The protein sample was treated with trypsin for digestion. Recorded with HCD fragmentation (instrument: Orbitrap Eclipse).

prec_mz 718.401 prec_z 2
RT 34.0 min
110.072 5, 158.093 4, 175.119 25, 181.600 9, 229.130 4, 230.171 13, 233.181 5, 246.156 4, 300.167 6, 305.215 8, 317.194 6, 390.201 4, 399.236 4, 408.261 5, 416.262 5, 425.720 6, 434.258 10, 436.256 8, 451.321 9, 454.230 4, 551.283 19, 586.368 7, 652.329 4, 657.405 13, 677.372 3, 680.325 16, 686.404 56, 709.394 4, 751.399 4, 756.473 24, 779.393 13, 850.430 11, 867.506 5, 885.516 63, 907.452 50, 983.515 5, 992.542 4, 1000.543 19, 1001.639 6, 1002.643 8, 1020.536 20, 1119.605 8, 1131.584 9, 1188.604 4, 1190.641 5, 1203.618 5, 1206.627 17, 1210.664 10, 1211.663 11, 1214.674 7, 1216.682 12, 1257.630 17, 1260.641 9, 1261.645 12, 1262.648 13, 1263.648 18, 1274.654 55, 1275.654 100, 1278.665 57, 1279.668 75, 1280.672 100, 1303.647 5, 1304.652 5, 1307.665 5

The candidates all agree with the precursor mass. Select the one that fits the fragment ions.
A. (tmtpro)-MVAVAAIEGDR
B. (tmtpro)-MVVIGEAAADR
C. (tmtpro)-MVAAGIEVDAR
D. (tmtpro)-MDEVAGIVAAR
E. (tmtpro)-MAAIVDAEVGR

D, namely (tmtpro)-MDEVAGIVAAR. Matched b and y fragment ions: 3 for A, 3 for B, 5 for C, 18 for D and 3 for E.

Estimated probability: 0.99
Ions assigned: 175.119 (y1 +R), 246.156 (y2 +A), 317.194 (y3 +A), 416.262 (y4 +V), 586.368 (y6 +GI), 657.405 (y7 +A), 756.473 (y8 +V), 885.516 (y9 +E), 1000.543 (y10 +D), 436.256 (b1 +(tmtpro)-M), 551.283 (b2 +D), 680.325 (b3 +E), 779.393 (b4 +V), 850.430 (b5 +A), 907.452 (b6 +G), 1020.536 (b7 +I), 1119.605 (b8 +V), 1190.641 (b9 +A), 158.093 (y1-NH3), 229.130 (y2-NH3), 300.167 (y3-NH3), 399.236 (y4-NH3), 867.506 (y9-H2O), 434.258 (y9-H2O^2+), 983.515 (y10-NH3), 408.261 (a1), 652.329 (a3), 751.399 (a4), 992.542 (a7), 709.394 (precursor-H2O^2+), 305.215 (intact tag)